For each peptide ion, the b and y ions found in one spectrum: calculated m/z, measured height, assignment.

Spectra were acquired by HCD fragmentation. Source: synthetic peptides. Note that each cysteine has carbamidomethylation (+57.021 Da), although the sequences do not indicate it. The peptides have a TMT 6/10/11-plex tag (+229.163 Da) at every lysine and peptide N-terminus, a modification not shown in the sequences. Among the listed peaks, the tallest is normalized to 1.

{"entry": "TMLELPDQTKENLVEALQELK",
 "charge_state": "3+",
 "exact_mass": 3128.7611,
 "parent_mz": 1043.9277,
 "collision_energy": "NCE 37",
 "msms": [[704.3850,1.00,"b4"],[817.4691,0.56,"b5"],[376.2757,0.49,"y1"],[462.2584,0.38,"b2"],[489.3598,0.33,"y2"],[575.3424,0.33,"b3"],[331.2179,0.27,"b1"],[1029.5488,0.27,"b7"],[930.0029,0.26,"b12++"],[930.5822,0.25,"y6"],[1059.6248,0.25,"y7"],[1157.1570,0.24,"y16++"],[618.4024,0.22,"y3"],[746.4610,0.21,"y4"],[1100.6005,0.21,"b15++"],[986.5449,0.19,"b13++"],[859.5450,0.18,"y5"],[1051.1171,0.17,"y14++"],[1158.6931,0.17,"y8"],[1036.0791,0.16,"b14++"],[1136.1190,0.15,"b16++"],[872.9814,0.13,"b11++"],[808.4601,0.10,"b10++"],[1385.8202,0.10,"y10"],[936.5640,0.07,"y12++"],[1192.6610,0.07,"b17++"],[1213.6990,0.07,"y17++"],[1256.6903,0.07,"b18++"],[1514.8628,0.07,"y11"],[1271.7772,0.06,"y9"],[1321.2115,0.06,"b19++"],[1258.6550,0.04,"b9"],[1400.2826,0.04,"y20++"],[1278.2202,0.03,"y18++"],[1334.7623,0.03,"y19++"],[1108.6306,0.02,"y15++"],[1377.7537,0.02,"b20++"]]}

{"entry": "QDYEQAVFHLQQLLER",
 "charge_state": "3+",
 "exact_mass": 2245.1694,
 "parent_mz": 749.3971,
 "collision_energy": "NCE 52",
 "msms": [[473.2557,1.00,"b2"],[120.0811,0.32,"immonium F"],[765.3616,0.31,"b4"],[175.1190,0.28,"y1"],[636.3190,0.28,"b3"],[358.2288,0.25,"b1"],[893.4202,0.18,"b5"],[964.4573,0.07,"b6"],[304.1616,0.04,"y2"],[899.5309,0.04,"y7"],[417.2456,0.03,"y3"],[530.3297,0.03,"y4"],[786.4468,0.03,"y6"],[658.3882,0.02,"y5"],[1063.5258,0.02,"b7"]]}

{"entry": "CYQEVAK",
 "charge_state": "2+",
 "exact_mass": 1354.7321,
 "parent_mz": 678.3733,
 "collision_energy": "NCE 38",
 "msms": [[810.3654,1.00,"b4"],[376.2757,0.98,"y1"],[390.2009,0.78,"b1"],[447.3128,0.75,"y2"],[546.3813,0.68,"y3"],[966.5458,0.56,"y6"],[681.3228,0.53,"b3"],[909.4338,0.46,"b5"],[803.4824,0.45,"y5"],[553.2642,0.33,"b2"],[675.4238,0.30,"y4"],[980.4709,0.23,"b6"]]}

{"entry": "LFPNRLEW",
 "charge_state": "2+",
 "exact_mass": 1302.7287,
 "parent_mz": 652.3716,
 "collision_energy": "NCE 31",
 "msms": [[961.4890,1.00,"y7"],[550.3267,0.93,"b7++"],[490.3227,0.85,"b2"],[814.4206,0.72,"y6"],[343.2543,0.71,"b1"],[429.2634,0.41,"b5++"],[205.0972,0.39,"y1"],[485.8054,0.11,"b6++"],[701.4184,0.11,"b4"],[603.3250,0.06,"y4"],[1099.6461,0.05,"b7"]]}

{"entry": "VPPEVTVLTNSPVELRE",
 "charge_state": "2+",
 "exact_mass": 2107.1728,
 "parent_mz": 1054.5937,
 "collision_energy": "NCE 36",
 "msms": [[329.2386,1.00,"b1"],[890.4780,0.40,"y16++"],[1779.9487,0.27,"y16"],[1157.6161,0.24,"y10"],[417.2456,0.23,"y3"],[1044.5320,0.21,"y9"],[1357.7322,0.21,"y12"],[742.4094,0.12,"y6"],[1256.6844,0.12,"y11"],[943.4843,0.10,"y8"],[1456.8005,0.10,"y13"],[829.4414,0.09,"y7"],[1682.8960,0.07,"y15"],[1585.8431,0.06,"y14"],[652.3867,0.05,"b4"],[304.1616,0.04,"y2"],[426.2914,0.04,"b2"],[852.5028,0.04,"b6"],[546.2882,0.03,"y4"],[1064.6553,0.02,"b8"],[579.3117,0.01,"y10++"],[751.4551,0.01,"b5"]]}

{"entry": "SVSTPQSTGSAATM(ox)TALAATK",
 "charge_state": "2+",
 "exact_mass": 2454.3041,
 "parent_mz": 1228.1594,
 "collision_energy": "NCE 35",
 "msms": [[604.3503,1.00,"b4"],[376.2757,0.56,"y1"],[503.3027,0.53,"b3"],[548.3605,0.45,"y3"],[619.3976,0.44,"y4"],[477.3234,0.41,"y2"],[416.2707,0.37,"b2"],[317.2022,0.30,"b1"],[803.5188,0.27,"y6"],[732.4817,0.26,"y5"],[829.4617,0.24,"b6"],[916.4937,0.20,"b7"],[1232.6320,0.20,"b11"],[904.5665,0.19,"y7"],[1017.5414,0.19,"b8"],[1303.6691,0.18,"b12"],[1161.5948,0.16,"b10"],[1404.7168,0.13,"b13"],[1152.6495,0.10,"y9"],[1851.9684,0.10,"y17"],[1074.5629,0.09,"b9"],[1438.7773,0.08,"y13"],[1223.6866,0.07,"y10"],[926.4878,0.05,"y17++"],[1294.7238,0.04,"y11"],[1539.8250,0.04,"y14"],[1626.8571,0.04,"y15"],[1723.8370,0.04,"b16"],[1051.6019,0.03,"y8"]]}

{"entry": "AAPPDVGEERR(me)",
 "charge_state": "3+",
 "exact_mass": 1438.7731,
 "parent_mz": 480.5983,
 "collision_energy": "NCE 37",
 "msms": [[380.2090,1.00,"y6++"],[372.2444,0.65,"b2"],[681.3769,0.41,"b5"],[189.1346,0.32,"y1"],[534.7753,0.20,"y9++"],[173.1215,0.16,"y2++"],[237.6428,0.16,"y3++"],[301.2073,0.14,"b1"],[570.2938,0.08,"y10++"],[330.6748,0.05,"y5++"],[486.2489,0.05,"y8++"],[660.3423,0.04,"y5"],[759.4108,0.04,"y6"],[345.2357,0.03,"y2"],[469.2972,0.03,"b3"],[474.2783,0.03,"y3"],[626.3302,0.03,"b10++"],[971.4905,0.03,"y8"],[437.7225,0.02,"y7++"],[603.3209,0.02,"y4"],[302.1641,0.01,"y4++"],[874.4377,0.01,"y7"],[966.5094,0.01,"b8"]]}

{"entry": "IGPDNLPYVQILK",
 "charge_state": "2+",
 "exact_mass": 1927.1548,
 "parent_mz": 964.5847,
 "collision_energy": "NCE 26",
 "msms": [[612.3555,1.00,"b4"],[1089.6869,0.82,"y7"],[839.4824,0.73,"b6"],[1316.8140,0.60,"y9"],[343.2543,0.47,"b1"],[376.2757,0.42,"y1"],[1585.9152,0.32,"y12"],[489.3598,0.28,"y2"],[730.5024,0.22,"y4"],[1552.8937,0.20,"b12"],[400.2757,0.19,"b2"],[726.3984,0.19,"b5"],[1198.6670,0.16,"b9"],[602.4438,0.15,"y3"],[793.4612,0.15,"y12++"],[1439.8096,0.12,"b11"],[1326.7255,0.11,"b10"],[1528.8937,0.11,"y11"],[1099.5985,0.09,"b8"],[1202.7710,0.09,"y8"],[829.5709,0.07,"y5"],[936.5352,0.06,"b7"],[764.9504,0.04,"y11++"],[545.3471,0.03,"y7++"],[992.6342,0.03,"y6"]]}

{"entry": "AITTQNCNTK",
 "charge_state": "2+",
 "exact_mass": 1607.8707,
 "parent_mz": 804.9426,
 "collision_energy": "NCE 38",
 "msms": [[301.2073,1.00,"b1"],[414.2914,0.64,"b2"],[1195.5939,0.40,"y8"],[376.2757,0.33,"y1"],[865.4399,0.32,"y5"],[515.3391,0.29,"b3"],[591.3663,0.25,"y3"],[744.4453,0.25,"b5"],[477.3234,0.23,"y2"],[616.3867,0.21,"b4"],[751.3970,0.20,"y4"],[1094.5461,0.20,"y7"],[858.4882,0.18,"b6"],[1308.6779,0.18,"y9"],[993.4985,0.16,"y6"]]}

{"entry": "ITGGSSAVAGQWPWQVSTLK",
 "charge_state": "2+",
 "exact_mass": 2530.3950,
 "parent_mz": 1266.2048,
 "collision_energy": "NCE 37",
 "msms": [[376.2757,1.00,"y1"],[677.4395,1.00,"y4"],[1187.6986,0.97,"y8"],[803.4460,0.96,"b7"],[902.5145,0.85,"b8"],[1158.6316,0.82,"b11"],[343.2543,0.61,"b1"],[973.5516,0.57,"b9"],[776.5079,0.52,"y5"],[732.4089,0.49,"b6"],[489.3598,0.42,"y2"],[590.4075,0.40,"y3"],[1030.5730,0.32,"b10"],[444.3019,0.31,"b2"],[645.3769,0.29,"b5"],[904.5665,0.29,"y6"],[1344.7109,0.29,"b12"],[558.3448,0.21,"b4"],[1373.7778,0.18,"y9"],[501.3234,0.15,"b3"],[1090.6458,0.08,"y7"],[1629.8950,0.06,"y12"],[1558.8579,0.05,"y11"]]}